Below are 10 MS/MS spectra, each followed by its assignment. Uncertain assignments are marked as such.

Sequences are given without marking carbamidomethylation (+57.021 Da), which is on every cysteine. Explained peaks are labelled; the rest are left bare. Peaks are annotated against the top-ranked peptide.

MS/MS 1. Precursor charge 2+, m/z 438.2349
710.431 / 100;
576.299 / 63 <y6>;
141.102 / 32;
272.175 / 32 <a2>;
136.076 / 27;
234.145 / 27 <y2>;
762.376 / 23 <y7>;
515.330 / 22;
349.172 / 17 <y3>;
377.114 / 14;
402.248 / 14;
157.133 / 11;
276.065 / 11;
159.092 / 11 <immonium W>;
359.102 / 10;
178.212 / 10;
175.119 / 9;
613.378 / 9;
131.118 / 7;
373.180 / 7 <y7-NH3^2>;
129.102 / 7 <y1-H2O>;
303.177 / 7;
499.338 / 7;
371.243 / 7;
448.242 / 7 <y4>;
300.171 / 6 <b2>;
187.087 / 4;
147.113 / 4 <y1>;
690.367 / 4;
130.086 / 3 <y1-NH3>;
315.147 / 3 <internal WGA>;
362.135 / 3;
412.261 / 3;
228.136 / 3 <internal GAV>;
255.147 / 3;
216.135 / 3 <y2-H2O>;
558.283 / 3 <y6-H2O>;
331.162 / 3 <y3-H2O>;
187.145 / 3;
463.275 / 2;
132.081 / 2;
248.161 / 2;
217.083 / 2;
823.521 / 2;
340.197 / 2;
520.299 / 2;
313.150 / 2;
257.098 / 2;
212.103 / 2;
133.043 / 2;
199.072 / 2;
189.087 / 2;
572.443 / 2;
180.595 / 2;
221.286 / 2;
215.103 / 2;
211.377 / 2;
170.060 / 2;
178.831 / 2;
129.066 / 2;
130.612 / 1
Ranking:
- LWGAVDSK (95%)

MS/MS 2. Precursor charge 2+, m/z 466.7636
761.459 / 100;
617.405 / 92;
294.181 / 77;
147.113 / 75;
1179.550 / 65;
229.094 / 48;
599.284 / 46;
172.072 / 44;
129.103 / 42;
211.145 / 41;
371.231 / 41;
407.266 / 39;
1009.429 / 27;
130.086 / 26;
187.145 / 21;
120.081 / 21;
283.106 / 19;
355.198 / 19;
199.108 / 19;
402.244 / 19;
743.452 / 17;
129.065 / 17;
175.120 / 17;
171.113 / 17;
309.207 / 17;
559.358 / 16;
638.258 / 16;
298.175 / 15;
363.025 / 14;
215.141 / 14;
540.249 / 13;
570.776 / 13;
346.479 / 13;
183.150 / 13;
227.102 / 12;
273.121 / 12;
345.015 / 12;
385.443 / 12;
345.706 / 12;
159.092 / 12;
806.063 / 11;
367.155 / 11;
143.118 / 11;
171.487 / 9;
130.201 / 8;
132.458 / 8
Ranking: none found

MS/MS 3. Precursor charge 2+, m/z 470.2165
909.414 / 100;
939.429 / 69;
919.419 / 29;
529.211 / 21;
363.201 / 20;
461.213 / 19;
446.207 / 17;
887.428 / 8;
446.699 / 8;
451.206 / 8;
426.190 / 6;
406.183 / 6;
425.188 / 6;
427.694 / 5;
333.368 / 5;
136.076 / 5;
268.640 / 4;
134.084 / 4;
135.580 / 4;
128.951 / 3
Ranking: no confident match

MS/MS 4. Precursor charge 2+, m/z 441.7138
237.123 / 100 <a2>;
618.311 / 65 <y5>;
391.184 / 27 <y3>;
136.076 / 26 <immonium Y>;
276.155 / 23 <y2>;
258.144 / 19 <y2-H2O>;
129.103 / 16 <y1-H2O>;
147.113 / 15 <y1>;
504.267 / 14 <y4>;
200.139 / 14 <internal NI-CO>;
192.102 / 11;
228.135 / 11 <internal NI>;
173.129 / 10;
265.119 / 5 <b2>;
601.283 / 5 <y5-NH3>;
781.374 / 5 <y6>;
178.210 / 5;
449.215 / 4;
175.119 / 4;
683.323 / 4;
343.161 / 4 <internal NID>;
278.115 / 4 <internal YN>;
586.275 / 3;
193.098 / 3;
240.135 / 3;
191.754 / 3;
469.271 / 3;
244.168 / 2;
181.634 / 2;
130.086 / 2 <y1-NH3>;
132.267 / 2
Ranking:
- TYNIDEK (98%)

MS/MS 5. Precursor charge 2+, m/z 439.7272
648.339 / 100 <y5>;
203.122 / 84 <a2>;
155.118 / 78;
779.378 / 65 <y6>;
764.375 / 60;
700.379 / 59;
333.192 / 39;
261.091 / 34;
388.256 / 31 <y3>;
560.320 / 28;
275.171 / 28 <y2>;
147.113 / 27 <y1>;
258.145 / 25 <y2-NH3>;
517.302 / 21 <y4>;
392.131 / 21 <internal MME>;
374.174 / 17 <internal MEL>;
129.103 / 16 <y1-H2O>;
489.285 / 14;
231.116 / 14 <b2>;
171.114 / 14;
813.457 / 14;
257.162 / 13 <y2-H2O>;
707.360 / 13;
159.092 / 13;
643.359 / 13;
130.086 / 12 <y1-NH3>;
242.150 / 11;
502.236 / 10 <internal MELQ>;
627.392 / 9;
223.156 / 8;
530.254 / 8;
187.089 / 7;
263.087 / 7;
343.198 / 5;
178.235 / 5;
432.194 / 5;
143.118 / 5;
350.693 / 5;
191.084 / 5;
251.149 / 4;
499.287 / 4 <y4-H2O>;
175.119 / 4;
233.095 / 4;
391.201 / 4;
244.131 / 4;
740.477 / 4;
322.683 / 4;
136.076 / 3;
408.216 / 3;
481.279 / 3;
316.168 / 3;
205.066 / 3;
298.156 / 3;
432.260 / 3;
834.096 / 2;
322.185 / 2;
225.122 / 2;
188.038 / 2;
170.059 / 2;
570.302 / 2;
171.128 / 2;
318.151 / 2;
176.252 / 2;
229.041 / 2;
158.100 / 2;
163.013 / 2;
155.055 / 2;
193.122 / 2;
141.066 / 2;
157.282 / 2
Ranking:
- VMMELQK (98%)

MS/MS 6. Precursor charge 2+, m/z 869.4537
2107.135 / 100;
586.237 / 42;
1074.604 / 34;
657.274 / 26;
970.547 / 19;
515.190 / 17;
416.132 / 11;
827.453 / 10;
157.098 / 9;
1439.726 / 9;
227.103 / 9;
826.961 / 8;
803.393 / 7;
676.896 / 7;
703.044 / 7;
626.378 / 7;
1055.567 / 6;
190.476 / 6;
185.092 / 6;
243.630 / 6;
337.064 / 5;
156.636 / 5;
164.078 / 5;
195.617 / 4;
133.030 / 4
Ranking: unknown

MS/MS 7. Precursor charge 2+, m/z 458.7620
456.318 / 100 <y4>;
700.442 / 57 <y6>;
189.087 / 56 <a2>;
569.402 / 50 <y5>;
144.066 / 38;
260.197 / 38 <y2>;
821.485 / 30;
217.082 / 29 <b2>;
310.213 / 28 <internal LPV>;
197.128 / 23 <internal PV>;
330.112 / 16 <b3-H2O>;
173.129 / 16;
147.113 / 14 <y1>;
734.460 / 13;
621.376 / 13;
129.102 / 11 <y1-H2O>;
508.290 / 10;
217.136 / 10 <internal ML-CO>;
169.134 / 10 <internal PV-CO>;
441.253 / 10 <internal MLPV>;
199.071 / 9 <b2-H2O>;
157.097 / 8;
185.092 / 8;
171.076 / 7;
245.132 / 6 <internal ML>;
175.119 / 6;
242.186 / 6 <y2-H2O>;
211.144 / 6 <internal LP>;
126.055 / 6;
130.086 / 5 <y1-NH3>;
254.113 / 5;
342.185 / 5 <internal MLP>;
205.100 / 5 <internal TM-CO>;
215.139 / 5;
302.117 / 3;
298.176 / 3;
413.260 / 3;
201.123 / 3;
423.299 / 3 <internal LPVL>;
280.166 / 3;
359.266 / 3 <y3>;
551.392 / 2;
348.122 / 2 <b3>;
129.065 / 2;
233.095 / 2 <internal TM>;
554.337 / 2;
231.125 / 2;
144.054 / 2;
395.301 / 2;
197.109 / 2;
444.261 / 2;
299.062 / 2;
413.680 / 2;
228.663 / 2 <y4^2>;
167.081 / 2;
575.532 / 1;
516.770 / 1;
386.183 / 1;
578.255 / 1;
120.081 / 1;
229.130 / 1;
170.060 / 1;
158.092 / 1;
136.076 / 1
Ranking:
- DTMLPVLK (95%)

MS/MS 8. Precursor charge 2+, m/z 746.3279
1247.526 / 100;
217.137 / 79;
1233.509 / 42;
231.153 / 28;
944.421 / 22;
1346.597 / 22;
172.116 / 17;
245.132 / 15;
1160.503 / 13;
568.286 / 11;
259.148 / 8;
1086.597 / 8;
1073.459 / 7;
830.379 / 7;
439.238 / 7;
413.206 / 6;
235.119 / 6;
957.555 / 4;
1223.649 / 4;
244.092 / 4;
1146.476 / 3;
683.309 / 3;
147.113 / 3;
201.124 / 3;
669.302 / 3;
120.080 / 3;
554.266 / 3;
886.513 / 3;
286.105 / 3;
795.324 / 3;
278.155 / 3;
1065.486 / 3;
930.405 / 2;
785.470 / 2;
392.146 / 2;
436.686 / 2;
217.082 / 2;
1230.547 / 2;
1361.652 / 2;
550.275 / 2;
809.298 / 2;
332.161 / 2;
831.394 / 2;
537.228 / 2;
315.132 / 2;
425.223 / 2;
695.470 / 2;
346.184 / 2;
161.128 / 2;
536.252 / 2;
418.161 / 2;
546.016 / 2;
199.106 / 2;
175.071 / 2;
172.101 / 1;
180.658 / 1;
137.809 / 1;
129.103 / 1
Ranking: none found

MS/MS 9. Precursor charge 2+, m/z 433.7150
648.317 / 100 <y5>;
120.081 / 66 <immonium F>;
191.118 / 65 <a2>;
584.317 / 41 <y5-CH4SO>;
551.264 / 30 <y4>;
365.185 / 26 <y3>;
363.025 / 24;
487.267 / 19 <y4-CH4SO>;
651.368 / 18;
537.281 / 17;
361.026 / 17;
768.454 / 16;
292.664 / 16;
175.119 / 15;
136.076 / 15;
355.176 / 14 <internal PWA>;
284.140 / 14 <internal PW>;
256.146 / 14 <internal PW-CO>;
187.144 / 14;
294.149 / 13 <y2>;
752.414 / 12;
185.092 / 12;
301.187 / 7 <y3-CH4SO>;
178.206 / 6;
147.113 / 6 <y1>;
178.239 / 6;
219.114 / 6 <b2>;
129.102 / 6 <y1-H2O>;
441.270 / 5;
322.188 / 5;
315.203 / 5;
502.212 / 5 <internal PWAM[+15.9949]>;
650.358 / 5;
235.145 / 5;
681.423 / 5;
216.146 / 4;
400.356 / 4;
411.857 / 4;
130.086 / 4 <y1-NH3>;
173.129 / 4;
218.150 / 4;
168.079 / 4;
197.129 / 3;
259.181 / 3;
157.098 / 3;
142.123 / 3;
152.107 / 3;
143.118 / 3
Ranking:
- AFPWAM[+15.9949]K (85%)
- other (15%)

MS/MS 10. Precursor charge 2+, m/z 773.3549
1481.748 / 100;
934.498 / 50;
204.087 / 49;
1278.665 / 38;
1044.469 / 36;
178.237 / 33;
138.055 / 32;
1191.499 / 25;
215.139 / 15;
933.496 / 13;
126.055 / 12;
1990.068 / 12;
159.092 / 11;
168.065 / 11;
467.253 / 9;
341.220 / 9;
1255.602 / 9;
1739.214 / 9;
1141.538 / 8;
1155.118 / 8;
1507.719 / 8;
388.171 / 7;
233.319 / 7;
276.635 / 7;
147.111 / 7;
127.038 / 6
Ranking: no peptide assigned

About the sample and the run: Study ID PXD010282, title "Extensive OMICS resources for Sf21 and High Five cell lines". Species in the dataset: Spodoptera frugiperda and Trichoplusia ni. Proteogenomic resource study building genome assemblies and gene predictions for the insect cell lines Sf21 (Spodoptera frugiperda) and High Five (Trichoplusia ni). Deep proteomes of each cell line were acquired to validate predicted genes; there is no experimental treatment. Protease: trypsin. Fragment peaks have been charge-reduced to 1+ wherever their charge could be determined.